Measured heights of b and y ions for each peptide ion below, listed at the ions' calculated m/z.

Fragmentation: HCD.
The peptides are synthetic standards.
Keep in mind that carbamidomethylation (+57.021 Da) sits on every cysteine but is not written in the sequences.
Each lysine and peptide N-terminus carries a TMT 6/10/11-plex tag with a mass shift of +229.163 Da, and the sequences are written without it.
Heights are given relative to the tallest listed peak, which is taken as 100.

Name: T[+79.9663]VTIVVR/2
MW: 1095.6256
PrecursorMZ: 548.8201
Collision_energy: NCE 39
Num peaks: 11
175.119 100 y1
274.187 9 y2
373.256 14 y3
411.184 12 b1
486.340 14 y4
510.253 2 b2
587.388 24 y5
611.300 2 b3
686.456 19 y6
724.384 5 b4
922.521 2 b6

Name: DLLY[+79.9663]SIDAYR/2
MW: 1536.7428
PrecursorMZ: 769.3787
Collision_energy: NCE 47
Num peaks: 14
175.119 75 y1
338.182 11 y2
345.197 100 b1
409.219 77 y3
458.281 50 b2
524.246 8 y4
571.365 46 b3
637.330 2 y5
724.362 4 y6
814.395 12 b4
901.427 5 b5
967.392 2 y7
1129.538 3 b7
1193.560 2 y9

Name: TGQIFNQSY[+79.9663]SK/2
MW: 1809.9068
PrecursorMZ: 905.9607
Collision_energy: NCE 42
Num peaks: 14
331.218 29 b1
376.276 33 y1
388.239 33 b2
463.308 30 y2
516.298 100 b3
629.382 29 b4
706.337 7 y3
776.450 12 b5
793.369 9 y4
890.493 12 b6
1035.471 3 y6
1105.584 3 b8
1182.539 3 y7
1295.623 1 y8

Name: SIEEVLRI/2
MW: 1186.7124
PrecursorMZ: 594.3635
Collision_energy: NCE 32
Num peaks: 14
132.102 5 y1
288.203 7 y2
317.202 23 b1
401.287 4 y3
430.286 13 b2
500.355 40 y4
528.816 100 b7(2+)
559.329 39 b3
629.398 28 y5
688.371 79 b4
758.441 15 y6
787.440 70 b5
871.525 16 y7
900.524 27 b6

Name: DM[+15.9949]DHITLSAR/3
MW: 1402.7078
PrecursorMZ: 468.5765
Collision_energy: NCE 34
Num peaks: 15
175.119 18 y1
246.156 3 y2
333.188 10 y3
345.197 7 b1
372.663 36 b4(2+)
399.235 7 y7(2+)
429.205 4 b5(2+)
446.272 21 y4
479.729 4 b6(2+)
492.233 1 b2
547.320 100 y5
607.260 13 b3
615.305 1 b9(2+)
660.404 26 y6
744.318 14 b4

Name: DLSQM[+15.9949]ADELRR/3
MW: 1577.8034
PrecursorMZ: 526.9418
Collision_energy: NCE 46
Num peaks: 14
166.114 2 y2(2+)
175.119 97 y1
222.656 31 y3(2+)
287.177 37 y4(2+)
331.220 4 y2
344.690 4 y5(2+)
345.197 100 b1
380.209 9 y6(2+)
444.304 5 y3
458.281 62 b2
545.313 59 b3
573.347 8 y4
673.372 29 b4
759.411 4 y6

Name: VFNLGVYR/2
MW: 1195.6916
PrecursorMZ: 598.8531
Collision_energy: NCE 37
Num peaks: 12
175.119 76 y1
329.239 43 b1
338.182 9 y2
437.251 3 y3
476.307 15 b2
494.272 12 y4
607.356 11 y5
703.434 20 b4
721.399 16 y6
760.456 100 b5
859.524 46 b6
868.468 62 y7

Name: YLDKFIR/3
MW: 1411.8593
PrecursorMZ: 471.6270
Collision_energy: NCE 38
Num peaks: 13
175.119 91 y1
288.203 6 y2
393.234 20 b1
396.768 71 y4(2+)
435.271 5 y3
454.282 8 y5(2+)
489.805 100 b4(2+)
506.318 14 b2
510.824 20 y6(2+)
563.339 75 b5(2+)
619.881 35 b6(2+)
621.345 56 b3
1020.640 1 y6